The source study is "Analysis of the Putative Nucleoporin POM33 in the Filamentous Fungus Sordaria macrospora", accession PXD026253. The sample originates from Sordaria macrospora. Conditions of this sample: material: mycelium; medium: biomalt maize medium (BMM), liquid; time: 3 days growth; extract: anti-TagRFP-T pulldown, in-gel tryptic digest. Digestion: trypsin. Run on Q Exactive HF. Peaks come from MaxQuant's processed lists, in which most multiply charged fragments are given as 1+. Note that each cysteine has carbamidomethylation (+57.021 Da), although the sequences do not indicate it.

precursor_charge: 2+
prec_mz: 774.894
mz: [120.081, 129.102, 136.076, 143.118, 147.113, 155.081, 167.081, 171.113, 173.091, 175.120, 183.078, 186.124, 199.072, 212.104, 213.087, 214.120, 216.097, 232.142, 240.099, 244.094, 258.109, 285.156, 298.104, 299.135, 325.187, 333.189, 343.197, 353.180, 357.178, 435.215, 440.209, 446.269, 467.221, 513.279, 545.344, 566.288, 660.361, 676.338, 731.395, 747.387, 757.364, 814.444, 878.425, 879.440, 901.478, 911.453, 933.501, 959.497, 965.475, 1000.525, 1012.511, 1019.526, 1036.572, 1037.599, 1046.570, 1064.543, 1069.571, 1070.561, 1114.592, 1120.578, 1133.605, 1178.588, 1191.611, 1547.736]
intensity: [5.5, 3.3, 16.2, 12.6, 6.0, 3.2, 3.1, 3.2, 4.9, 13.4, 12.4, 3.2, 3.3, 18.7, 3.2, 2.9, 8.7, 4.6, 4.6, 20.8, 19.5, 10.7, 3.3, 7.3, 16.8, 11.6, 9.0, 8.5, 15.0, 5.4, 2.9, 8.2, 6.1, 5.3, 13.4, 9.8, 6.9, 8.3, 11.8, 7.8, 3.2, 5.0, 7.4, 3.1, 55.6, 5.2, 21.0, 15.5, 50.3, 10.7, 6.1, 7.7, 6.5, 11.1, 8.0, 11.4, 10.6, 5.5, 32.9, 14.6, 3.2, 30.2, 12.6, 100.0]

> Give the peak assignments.
175.120: y(1) +R
333.189: y(3) +SA
446.269: y(4) +I
545.344: y(5) +V
660.361: y(6) +D
965.475: y(9) +SM(+15.99)A
1064.543: y(10) +V
1178.588: y(11) +N
258.109: b(3) +EAG
814.444: y(8)-CH4SO
901.478: y(9)-CH4SO
1114.592: y(11)-CH4SO
183.078: b(2)-H2O
240.099: b(3)-H2O
353.180: b(4)-H2O
467.221: b(5)-H2O
566.288: b(6)-H2O
173.091: a(2)
285.156: int(GIN)

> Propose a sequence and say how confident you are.
EAGINVSM(+15.99)ADVISAR - highly likely

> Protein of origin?
Digeranylgeranylglyceryl phosphate synthase (SMACR_08693, A0A8S8ZIZ4), residues 236 to 250.

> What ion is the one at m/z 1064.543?
The ion at m/z 1064.543 is y(10), corresponding to the last 10 residues (VSMADVISAR), charge 1+.

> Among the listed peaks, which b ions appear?
b3.